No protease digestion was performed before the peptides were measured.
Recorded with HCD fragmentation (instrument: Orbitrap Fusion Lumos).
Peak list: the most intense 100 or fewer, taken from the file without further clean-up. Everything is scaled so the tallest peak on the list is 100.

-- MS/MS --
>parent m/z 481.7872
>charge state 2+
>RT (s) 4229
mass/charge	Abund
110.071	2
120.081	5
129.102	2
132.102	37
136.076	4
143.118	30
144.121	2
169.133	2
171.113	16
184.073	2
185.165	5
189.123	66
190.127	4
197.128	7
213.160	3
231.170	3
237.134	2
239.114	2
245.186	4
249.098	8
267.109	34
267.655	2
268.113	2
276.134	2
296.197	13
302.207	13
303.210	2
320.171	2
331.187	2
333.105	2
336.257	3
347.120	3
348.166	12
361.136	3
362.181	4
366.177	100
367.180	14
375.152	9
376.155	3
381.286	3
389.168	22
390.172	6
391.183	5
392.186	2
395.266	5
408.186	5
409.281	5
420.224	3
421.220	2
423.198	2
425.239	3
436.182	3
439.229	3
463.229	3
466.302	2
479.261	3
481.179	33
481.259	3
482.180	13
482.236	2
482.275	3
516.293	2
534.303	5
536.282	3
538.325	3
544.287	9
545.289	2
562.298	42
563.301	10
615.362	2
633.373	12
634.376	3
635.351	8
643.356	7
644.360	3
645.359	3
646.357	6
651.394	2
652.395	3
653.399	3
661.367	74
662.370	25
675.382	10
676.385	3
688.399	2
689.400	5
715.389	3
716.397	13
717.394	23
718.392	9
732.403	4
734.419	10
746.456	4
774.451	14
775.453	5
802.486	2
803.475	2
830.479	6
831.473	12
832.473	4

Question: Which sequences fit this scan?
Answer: EHVPVVIGL
Est. probability: 99%

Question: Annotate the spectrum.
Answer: 366.177 b3 | 661.367 b6 | 189.123 y2 | 562.298 b5 | 132.102 y1 | 267.109 b2 | 662.370 b6 13C | 171.113 y2-H2O | 774.451 b7 | 367.180 b3 13C | 302.207 y3 | 296.197 internal VPV | 633.373 a6 | 348.166 b3-H2O | 831.473 b8 | 563.301 b5 13C | 544.287 b5-H2O | 249.098 b2-H2O | 643.356 b6-H2O | 197.128 internal VP | 775.453 b7 13C | 409.281 internal PVVI | 534.303 a5 | 185.165 internal VI-CO | 395.266 internal VPVV | 190.127 y2 13C | 746.456 a7 | 832.473 b8 13C | 463.229 b4 | 644.360 b6-H2O 13C | 634.376 a6 13C | 213.160 internal VI | 268.113 b2 13C | 303.210 y3 13C | 237.134 internal HV | 110.071 imm(H) | 466.302 internal PVVIG | 239.114 a2 | 545.289 b5-H2O 13C | 803.475 a8 | 169.133 internal VP-CO | 331.187 b6++

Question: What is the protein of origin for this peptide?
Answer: Suppressor of cytokine signaling 6 (SOCS6, O14544), residues 207 to 215.

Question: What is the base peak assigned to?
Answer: The m/z 366.177 peak is b3, meaning the first 3 residues (EHV), charge 1+.